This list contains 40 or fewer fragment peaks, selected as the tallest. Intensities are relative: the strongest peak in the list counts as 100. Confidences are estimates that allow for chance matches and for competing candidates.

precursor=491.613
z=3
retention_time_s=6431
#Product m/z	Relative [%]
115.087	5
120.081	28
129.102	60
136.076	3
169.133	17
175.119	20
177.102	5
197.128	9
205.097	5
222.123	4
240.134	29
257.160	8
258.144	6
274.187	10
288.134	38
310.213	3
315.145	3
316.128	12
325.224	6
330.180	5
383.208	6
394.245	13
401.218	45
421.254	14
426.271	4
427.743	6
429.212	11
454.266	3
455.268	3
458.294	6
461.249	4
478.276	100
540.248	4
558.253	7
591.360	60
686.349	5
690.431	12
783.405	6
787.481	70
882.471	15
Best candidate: AN[-17.0265]FLEKPVLGFVR
Certainty: 70%
Precursor neutral mass: 1471.817 Da
Peak annotations:
120.081	immonium F
169.133	internal PV-CO
175.119	y1
177.102	internal GF-CO
197.128	internal PV
205.097	internal GF
240.134	internal EK-H2O
257.160	y2-NH3
258.144	internal EK
274.187	y2
288.134	a3
310.213	internal PVL
316.128	b3
325.224	internal KPV
394.245	y7^2
401.218	a4
421.254	y3
429.212	b4
454.266	internal EKPV
458.294	y8^2
461.249	y4-NH3
478.276	y4
540.248	b5-H2O
558.253	b5
591.360	y5
686.349	b6
690.431	y6
783.405	b7
787.481	y7
882.471	b8

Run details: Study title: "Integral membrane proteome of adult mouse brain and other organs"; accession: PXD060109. This sample is of Mus musculus origin. Sample details: genotype: wild type; material: lung; extract: integral membrane fraction (carbonate-extracted); time: adult. Digest: trypsin.